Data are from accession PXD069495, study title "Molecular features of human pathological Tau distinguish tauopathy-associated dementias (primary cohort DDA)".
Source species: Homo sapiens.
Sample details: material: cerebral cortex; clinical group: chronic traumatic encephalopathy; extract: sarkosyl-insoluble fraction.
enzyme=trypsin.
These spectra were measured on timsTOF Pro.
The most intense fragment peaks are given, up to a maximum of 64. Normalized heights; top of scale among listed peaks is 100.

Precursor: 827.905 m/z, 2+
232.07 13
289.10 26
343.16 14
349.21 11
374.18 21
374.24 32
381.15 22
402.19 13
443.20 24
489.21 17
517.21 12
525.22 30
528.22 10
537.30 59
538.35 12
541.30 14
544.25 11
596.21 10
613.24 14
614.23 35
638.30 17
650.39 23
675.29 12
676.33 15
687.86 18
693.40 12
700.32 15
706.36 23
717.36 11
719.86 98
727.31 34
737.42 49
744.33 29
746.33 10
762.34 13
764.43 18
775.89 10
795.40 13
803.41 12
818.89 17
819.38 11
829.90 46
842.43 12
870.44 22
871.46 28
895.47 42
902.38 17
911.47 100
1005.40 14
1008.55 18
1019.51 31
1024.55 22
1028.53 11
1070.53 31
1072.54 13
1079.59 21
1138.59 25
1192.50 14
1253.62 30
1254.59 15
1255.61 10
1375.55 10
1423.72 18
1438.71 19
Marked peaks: 911.47 (y7+), 537.30 (y4+), 737.42 (y6+), 614.23 (b6-NH3+), 727.31 (b7-NH3+), 374.24 (y3+), 1253.62 (y10+), 744.33 (b7+), 289.10 (b3+), 1138.59 (y9+), 650.39 (y5+), 1024.55 (y8+), 374.18 (a4+), 1423.72 (y12+), 818.89 (p-H2O++), 489.21 (a5+), 343.16 (int. LDN), 613.24 (b6-H2O+), 1005.40 (b9+), 402.19 (b4+), 232.07 (b2+), 517.21 (b5+), 819.38 (p-NH3++)
Sequences that fit:
#1 C[Propionamide]GGLDNIC[Propionamide]SIYNLK | 0.99
Modified residues: propionamide on C1 and propionamide on C8
Elemental formula: C70H115N19O23S2
Calculated monoisotopic mass: 1653.7855 Da
Intensity explained: 44%
Cleavages seen: 10 of 13
Neutral mass: 1653.795 Da
Specificity: one end was not made by the enzyme